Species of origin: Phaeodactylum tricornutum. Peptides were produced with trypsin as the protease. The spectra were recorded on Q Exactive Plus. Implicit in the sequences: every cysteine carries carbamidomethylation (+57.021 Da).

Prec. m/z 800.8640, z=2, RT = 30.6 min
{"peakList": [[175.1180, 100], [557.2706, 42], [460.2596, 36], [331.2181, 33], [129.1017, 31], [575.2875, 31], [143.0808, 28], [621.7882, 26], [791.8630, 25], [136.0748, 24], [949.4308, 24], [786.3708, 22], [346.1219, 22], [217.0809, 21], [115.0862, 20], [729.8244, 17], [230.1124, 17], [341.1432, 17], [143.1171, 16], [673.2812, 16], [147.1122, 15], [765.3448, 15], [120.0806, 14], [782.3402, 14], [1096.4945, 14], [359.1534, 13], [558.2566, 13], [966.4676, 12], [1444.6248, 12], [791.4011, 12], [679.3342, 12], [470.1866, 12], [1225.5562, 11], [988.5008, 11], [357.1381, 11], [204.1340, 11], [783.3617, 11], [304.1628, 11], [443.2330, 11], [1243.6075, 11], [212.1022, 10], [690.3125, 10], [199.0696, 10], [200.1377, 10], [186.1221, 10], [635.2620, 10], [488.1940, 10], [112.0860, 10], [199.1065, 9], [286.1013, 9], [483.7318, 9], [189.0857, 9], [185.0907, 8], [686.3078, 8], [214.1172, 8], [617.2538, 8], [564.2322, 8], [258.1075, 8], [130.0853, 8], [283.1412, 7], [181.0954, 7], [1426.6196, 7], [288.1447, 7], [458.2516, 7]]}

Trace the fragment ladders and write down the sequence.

Converting the precursor at m/z 800.8640 (2+) to neutral mass gives 1599.713 Da.

Take water plus a proton (19.018) as the start and read the y series from the C-terminus:
y1 175.1180: +156.1002 = R
y2 331.2181: +156.1001 = R
y3 460.2596: +129.0415 = E
y4 575.2875: +115.0279 = D
y5 690.3125: +115.0250 = D
y7 966.4676: +276.1551 = maybe L/I + Y; order not shown
From the last y ion to the whole peptide (MH+): 634.25 = an open gap

Stepping through the b ions from the N-terminus, beginning from a proton (1.007):
b2 143.0808: +142.0735 = a gap consistent with A + A
b3 230.1124: +87.0316 = S
b4 359.1534: +129.0410 = E
b5 488.1940: +129.0406 = E
b6 635.2620: +147.0680 = F

What the steps support is (142.0735 Da)SEEF(276.1551 Da)DDERR; they leave the rest open.

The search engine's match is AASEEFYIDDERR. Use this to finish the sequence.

Gap 142.0735 -> AA (142.074)
Gap 276.1551 -> YI (276.147)
Calculated mass 1599.717 Da; observed 1599.713 Da.

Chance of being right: 0.99
Peaks accounted for: imm R-NH3 = 112.09, a2 = 115.09, imm F = 120.08, imm Y = 136.07, b2 = 143.08, y1 = 175.12, internal SE-CO = 189.09, internal SE-H2O = 199.07, b3-H2O = 212.10, internal SE = 217.08, b3 = 230.11, y2 = 331.22, b4-H2O = 341.14, internal SEE = 346.12, b4 = 359.15, y3-NH3 = 443.23, y3 = 460.26, b5-H2O = 470.19, y7++ = 483.73, b5 = 488.19, y8++ = 557.27, y4-NH3 = 558.26, y4 = 575.29, b6-H2O = 617.25, y9++ = 621.79, b6 = 635.26, y5-NH3 = 673.28, y10++ = 686.31, y5 = 690.31, y11++ = 729.82, y12++ = 765.34, y6-NH3 = 786.37, parent-H2O++ = 791.86, y7-NH3 = 949.43, y7 = 966.47, y8-NH3 = 1096.49